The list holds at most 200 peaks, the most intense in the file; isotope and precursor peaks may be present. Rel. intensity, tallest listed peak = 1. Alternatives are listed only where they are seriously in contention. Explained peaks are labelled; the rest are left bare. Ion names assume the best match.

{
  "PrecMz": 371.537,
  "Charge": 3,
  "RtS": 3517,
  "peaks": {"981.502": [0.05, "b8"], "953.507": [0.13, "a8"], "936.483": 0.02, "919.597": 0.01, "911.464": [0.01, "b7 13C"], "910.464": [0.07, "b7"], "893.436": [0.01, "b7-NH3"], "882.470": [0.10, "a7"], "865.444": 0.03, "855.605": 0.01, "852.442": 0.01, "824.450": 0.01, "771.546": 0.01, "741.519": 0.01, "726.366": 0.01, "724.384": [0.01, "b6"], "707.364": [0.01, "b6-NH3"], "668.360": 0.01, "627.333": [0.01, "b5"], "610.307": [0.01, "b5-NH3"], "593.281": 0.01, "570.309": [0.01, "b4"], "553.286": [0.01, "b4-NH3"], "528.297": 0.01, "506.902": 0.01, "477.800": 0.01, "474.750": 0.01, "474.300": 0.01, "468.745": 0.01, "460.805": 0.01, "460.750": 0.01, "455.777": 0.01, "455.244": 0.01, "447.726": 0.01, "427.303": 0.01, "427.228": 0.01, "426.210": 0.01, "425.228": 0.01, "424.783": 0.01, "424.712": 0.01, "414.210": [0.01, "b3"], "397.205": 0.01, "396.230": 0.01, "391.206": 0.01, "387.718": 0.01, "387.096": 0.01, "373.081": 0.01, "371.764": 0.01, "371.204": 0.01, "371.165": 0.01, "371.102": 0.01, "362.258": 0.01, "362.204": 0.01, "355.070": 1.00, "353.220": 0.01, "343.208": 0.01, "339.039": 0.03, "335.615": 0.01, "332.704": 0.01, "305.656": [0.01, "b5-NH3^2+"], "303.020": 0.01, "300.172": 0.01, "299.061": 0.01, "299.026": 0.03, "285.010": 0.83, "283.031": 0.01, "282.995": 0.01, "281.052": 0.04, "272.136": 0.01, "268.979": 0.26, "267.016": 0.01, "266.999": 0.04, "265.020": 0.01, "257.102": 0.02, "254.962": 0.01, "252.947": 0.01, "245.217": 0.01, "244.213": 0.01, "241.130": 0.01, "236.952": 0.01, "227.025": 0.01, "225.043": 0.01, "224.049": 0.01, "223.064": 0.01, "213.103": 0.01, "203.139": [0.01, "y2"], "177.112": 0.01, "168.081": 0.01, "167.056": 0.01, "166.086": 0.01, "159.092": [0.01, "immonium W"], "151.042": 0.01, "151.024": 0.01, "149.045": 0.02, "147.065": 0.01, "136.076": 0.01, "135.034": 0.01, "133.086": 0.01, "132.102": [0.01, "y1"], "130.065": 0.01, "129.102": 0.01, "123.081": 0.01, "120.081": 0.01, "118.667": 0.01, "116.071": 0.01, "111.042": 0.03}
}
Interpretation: REQRGPWAL
Conf.: strong, 90%
Theoretical neutral mass: 1111.5887 Da
Share of listed intensity explained: 14%
Backbone bonds with an ion: 6 of 8
Species: Homo sapiens
Precursor neutral mass: 1111.589 Da

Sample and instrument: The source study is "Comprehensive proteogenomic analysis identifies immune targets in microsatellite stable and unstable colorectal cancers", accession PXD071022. The biological material was derived from Homo sapiens. Experimental condition: material: primary tumor tissue (large intestine); clinical group: colorectal adenocarcinoma; extract: HLA class I peptides (W6/32 immunoprecipitation). Data were acquired on peptides that had not been treated with a protease. Tandem mass spectra were obtained on Orbitrap Ascend.